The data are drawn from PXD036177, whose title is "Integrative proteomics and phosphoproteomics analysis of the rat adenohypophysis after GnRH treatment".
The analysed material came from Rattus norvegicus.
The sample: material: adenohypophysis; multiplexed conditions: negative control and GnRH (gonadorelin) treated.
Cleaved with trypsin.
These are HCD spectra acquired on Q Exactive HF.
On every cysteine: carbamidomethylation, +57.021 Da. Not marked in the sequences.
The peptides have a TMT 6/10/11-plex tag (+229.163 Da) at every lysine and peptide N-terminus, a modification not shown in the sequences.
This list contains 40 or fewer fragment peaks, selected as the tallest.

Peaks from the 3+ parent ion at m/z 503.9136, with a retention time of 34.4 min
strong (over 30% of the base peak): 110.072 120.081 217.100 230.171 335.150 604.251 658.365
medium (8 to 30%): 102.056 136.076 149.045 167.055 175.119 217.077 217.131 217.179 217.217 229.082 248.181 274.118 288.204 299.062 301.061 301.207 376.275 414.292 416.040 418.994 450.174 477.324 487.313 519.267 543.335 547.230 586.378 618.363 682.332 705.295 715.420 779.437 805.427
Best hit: ALEDFTGPDCR, probability 0.99
Modifications: only the fixed ones | Chemical formula: C61[13C]4H101N16[15N]O22S | Calculated monoisotopic mass: 1508.7132 Da | Mass error: +3.8 ppm
Labelled peaks: 102.056 -> immonium E | 120.081 -> immonium F | 175.119 -> y1 | 217.077 -> y3-NH3++ | 230.171 -> whole tag | 274.118 -> y4++ | 301.207 -> b1 | 335.150 -> y2 | 414.292 -> b2 | 450.174 -> y3 | 543.335 -> b3 | 547.230 -> y4 | 604.251 -> y5 | 658.365 -> b4 | 705.295 -> y6 | 805.427 -> b5